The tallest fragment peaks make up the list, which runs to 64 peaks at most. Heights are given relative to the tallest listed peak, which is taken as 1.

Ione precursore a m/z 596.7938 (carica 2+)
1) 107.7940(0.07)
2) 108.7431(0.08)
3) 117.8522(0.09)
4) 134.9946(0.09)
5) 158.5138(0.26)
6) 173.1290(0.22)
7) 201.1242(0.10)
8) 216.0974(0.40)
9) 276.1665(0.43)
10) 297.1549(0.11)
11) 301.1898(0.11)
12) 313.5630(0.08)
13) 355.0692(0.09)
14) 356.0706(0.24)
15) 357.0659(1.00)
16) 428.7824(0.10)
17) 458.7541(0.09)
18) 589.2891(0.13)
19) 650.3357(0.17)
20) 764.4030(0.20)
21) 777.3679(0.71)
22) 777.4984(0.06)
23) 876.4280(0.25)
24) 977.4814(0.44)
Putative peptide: SQTVEGVTDTR
Assignment confidence: fairly high
Modifications: none; Molecular formula: C47H81N15O21; Precursor mass error: -0.1 ppm; Intensity explained: 40%; Bonds covered: 4 of 10; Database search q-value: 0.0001; Source protein: Respiratory nitrate reductase 2 beta chain (narY, P19318); Position in protein: 418-428; Observed mass: 1191.573 Da; Order not shown by the fragments: S1-Q2, E5-D9, T10-R11
Peak labels: [(216.0974, "b2"), (276.1665, "y2"), (777.3679, "y7"), (876.4280, "y8"), (977.4814, "y9")]

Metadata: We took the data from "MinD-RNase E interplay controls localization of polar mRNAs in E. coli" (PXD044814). Source organism: Escherichia coli. Protein digestion was performed with trypsin. The instrument was Q Exactive Plus. Peaks come from MaxQuant's processed lists, in which most multiply charged fragments are given as 1+.